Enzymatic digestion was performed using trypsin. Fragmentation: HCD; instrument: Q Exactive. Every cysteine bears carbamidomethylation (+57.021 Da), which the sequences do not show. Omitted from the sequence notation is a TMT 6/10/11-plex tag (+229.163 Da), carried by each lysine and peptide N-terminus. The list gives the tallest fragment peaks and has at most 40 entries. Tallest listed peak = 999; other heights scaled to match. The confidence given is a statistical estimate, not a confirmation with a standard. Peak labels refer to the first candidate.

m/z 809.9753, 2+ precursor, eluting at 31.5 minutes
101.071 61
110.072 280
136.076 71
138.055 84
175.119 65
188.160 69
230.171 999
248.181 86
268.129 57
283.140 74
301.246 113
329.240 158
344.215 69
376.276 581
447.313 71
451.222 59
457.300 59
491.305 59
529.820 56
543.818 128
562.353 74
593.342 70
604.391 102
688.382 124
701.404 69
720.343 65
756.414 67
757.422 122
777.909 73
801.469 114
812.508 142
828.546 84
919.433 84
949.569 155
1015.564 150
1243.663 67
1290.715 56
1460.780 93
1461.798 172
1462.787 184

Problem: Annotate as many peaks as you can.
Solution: 376.276: y1 +K, 491.305: y2 +D, 604.391: y3 +I, 1290.715: y10, 329.240: b1 +V, 688.382: b5, 801.469: b6 +I, 1015.564: b8 +VD, 701.404: y4-H2O, 593.342: y9-H2O++, 301.246: a1, 101.071: imm(Q), 230.171: intact tag

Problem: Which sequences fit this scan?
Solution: {"VSGSQIVDIDK": 0.99}